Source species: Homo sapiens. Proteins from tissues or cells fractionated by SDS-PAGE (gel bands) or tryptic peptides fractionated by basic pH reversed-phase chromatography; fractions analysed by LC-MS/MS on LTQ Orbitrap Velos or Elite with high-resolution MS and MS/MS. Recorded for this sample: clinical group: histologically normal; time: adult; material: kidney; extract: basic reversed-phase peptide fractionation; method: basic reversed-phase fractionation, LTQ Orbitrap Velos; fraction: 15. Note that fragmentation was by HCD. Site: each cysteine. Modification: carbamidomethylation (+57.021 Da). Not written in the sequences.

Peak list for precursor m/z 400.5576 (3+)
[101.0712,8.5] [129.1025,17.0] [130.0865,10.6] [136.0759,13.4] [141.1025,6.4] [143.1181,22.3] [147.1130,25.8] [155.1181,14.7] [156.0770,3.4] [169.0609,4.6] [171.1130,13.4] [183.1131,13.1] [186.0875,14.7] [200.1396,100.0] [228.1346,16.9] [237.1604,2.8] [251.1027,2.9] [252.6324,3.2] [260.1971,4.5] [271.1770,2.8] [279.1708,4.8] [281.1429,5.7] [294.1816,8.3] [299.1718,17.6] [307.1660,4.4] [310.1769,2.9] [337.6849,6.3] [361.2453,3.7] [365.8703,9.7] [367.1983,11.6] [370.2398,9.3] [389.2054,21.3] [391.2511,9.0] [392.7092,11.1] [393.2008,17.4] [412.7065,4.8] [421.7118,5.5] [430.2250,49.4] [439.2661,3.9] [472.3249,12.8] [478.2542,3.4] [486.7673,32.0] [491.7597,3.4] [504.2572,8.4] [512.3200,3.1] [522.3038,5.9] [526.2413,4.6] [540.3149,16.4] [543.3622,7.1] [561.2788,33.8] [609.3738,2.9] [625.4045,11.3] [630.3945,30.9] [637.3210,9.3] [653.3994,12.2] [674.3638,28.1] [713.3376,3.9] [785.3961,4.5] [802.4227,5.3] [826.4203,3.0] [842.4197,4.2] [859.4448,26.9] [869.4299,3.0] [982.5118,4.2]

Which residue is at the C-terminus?
It is lysine (K).

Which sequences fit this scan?
1) NILGQIGHGYK | 99%

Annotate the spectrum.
{"147.11": "y1", "310.18": "y2", "367.20": "y3", "504.26": "y4", "252.63": "y4 2+", "561.28": "y5", "281.14": "y5 2+", "674.36": "y6", "337.68": "y6 2+", "802.42": "y7", "859.44": "y8", "430.23": "y8 2+", "486.77": "y9 2+", "228.13": "b2", "129.10": "y1-H2O", "130.09": "y1-NH3", "785.40": "y7-NH3", "393.20": "y7-NH3 2+", "842.42": "y8-NH3", "421.71": "y8-NH3 2+", "478.25": "y9-NH3 2+", "200.14": "a2", "143.12": "int. LG-CO", "171.11": "int. LG", "186.09": "int. GQ", "299.17": "int. LGQ", "101.07": "Q immonium", "136.08": "Y immonium"}

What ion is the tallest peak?
mz=200.1396; ion=a2; description=the first 2 residues (NI), charge 1+, minus CO